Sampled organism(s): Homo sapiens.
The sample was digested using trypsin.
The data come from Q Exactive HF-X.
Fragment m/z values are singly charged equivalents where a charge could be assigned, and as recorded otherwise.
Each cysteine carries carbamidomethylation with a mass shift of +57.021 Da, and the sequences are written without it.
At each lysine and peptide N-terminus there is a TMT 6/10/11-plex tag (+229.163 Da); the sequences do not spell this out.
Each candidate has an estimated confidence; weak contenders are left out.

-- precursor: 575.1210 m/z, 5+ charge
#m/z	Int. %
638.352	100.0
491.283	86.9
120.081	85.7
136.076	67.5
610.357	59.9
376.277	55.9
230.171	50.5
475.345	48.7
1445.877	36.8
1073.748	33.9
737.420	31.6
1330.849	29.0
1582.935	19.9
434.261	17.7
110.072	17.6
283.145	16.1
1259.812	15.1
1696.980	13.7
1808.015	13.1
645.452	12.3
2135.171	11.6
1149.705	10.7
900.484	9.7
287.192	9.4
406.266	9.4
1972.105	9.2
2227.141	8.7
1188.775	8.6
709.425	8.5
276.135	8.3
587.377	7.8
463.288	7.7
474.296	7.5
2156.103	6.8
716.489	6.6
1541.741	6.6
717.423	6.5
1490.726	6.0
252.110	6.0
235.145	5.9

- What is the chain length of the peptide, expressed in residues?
  Its length is 20 residues.

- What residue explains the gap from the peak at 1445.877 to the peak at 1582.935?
  The spacing of 137.058 matches histidine (H), whose residue mass is 137.059.

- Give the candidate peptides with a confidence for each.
  GFGFVYFQNHDAADKAAVVK
Confidence: almost certain, 99%
Could also be: -

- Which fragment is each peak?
  110.072 → immonium H
120.081 → immonium F
136.076 → immonium Y
230.171 → whole tag
252.110 → NH internal
276.135 → FQ internal
287.192 → b1
376.277 → y1
406.266 → a2
434.261 → b2
463.288 → a3
475.345 → y2
491.283 → b3
610.357 → a4
638.352 → b4
645.452 → y4
709.425 → a5
716.489 → y5
737.420 → b5
900.484 → b6
1073.748 → y6
1188.775 → y7
1259.812 → y8
1330.849 → y9
1445.877 → y10
1541.741 → b11
1582.935 → y11
1696.980 → y12
1808.015 → y13-NH3
1972.105 → y14
2135.171 → y15
2156.103 → b15
2227.141 → b16

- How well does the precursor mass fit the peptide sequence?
  The error is -0.1 ppm, given a calculated m/z of 575.1210.

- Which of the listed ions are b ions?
  b1, b2, b3, b4, b5, b6, b11, b15 and b16.

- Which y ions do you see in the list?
  y1, y2, y4, y5, y6, y7, y8, y9, y10, y11, y12, y14 and y15.

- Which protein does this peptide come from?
  Heterogeneous nuclear ribonucleoprotein A0 (HNRNPA0, Q13151), residues 140 to 159.